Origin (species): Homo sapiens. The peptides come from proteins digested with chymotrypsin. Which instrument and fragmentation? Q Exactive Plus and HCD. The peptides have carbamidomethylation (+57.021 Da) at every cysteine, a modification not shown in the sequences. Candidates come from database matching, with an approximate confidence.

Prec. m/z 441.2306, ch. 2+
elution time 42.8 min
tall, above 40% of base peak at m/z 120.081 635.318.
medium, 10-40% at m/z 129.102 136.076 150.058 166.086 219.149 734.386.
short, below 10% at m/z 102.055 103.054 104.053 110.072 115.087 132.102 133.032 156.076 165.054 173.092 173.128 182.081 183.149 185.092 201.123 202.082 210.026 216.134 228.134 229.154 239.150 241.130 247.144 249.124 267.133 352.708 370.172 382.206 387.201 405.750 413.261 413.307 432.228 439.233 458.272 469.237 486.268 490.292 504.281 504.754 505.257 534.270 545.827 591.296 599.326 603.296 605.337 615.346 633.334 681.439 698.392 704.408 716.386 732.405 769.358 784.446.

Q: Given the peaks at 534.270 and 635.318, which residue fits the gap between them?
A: Taking the difference yields 101.048, in agreement with threonine (T), residue mass 101.048.

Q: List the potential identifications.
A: FVTREVM
P(correct): 99%
Close rivals: -

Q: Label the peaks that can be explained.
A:
m/z 102.055: imm(E)
m/z 104.053: imm(M)
m/z 120.081: imm(F)
m/z 150.058: y1+
m/z 173.128: int(VT-CO)
m/z 201.123: int(VT)
m/z 219.149: a2+
m/z 247.144: b2+
m/z 249.124: y2+
m/z 387.201: int(TRE)
m/z 432.228: precursor-H2O++
m/z 486.268: int(VTRE)
m/z 534.270: y4+
m/z 605.337: a5+
m/z 633.334: b5+
m/z 635.318: y5+
m/z 704.408: a6+
m/z 732.405: b6+
m/z 734.386: y6+

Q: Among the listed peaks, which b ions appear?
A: b2, b5 and b6.

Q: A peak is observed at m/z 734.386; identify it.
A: m/z 734.386 represents y6+, namely the last 6 residues (VTREVM), charge 1+.

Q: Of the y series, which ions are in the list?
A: y1, y2, y4, y5 and y6.